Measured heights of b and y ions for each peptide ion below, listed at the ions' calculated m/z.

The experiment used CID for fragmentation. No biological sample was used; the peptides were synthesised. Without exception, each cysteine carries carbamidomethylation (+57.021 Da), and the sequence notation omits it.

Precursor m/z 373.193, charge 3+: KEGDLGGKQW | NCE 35
<pre>
158.087/0.8 b3++
205.097/20.3 y1
215.600/0.3 b4++
231.129/0.6 y3++
258.145/23.7 b2
259.640/18.6 y4++
272.142/15.0 b5++
288.150/76.7 y5++
300.653/53.7 b6++
315.166/4.8 b3
329.164/8.0 b7++
333.156/2.9 y2
344.692/17.3 y6++
393.211/3.0 b8++
430.193/71.2 b4
457.241/40.6 b9++
461.251/5.3 y3
495.238/58.6 y9++
518.272/45.4 y4
543.277/100.0 b5
575.294/35.1 y5
600.299/9.0 b6
657.320/0.6 b7
785.415/6.5 b8
803.405/0.1 y7
</pre>

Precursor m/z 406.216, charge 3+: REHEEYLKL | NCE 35
<pre>
132.102/9.5 y1
212.109/12.2 b3++
260.197/17.5 y2
268.676/4.1 y4++
276.630/28.2 b4++
286.151/6.9 b2
333.197/0.7 y5++
341.151/43.3 b5++
373.281/7.9 y3
397.718/7.3 y6++
422.683/100.0 b6++
423.210/100.0 b3
466.248/4.5 y7++
479.225/19.5 b7++
536.344/18.5 y4
543.272/12.1 b8++
552.253/78.1 b4
665.387/10.9 y5
681.295/8.5 b5
794.429/4.1 y6
844.358/11.1 b6
931.488/0.2 y7
957.442/19.0 b7
1060.531/0.1 y8
</pre>

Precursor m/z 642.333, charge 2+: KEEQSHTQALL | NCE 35
<pre>
245.186/1.3 y2
258.145/1.2 b2
316.223/0.6 y3
370.172/0.5 b6++
385.214/0.1 y7++
387.187/1.3 b3
420.696/0.8 b7++
444.282/1.2 y4
449.243/0.3 y8++
515.246/1.3 b4
520.244/59.1 b9++
545.329/3.9 y5
576.786/100.0 b10++
602.278/2.2 b5
682.388/2.6 y6
739.337/7.4 b6
769.420/3.3 y7
840.385/5.3 b7
897.479/1.7 y8
968.443/4.6 b8
1026.521/2.1 y9
1039.480/4.6 b9
1152.564/0.5 b10
1155.564/3.2 y10
</pre>

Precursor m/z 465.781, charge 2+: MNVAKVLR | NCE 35
<pre>
175.119/8.8 y1
246.091/62.6 b2
258.187/0.6 y4++
288.203/13.8 y2
293.705/0.9 y5++
343.240/29.8 y6++
345.159/35.2 b3
387.271/42.7 y3
400.261/50.9 y7++
416.196/10.7 b4
515.366/46.8 y4
544.291/2.1 b5
586.404/100.0 y5
643.360/5.8 b6
685.472/91.6 y6
756.444/7.7 b7
799.515/16.6 y7
</pre>

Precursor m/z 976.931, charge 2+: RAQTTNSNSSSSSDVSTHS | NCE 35
<pre>
356.204/6.9 b3
431.188/11.9 y4
530.257/43.7 y5
558.299/7.1 b5
645.284/10.9 y6
654.792/7.1 b13++
672.342/19.4 b6
799.332/17.6 y16++
819.348/19.0 y8
898.880/19.9 y18++
1047.481/31.5 b10
1080.444/14.9 y11
1134.513/52.1 b11
1194.487/12.1 y12
1221.545/12.2 b12
1308.578/43.4 b13
1423.604/100.0 b14
1522.673/55.8 b15
1609.705/20.2 b16
1710.753/22.8 b17
</pre>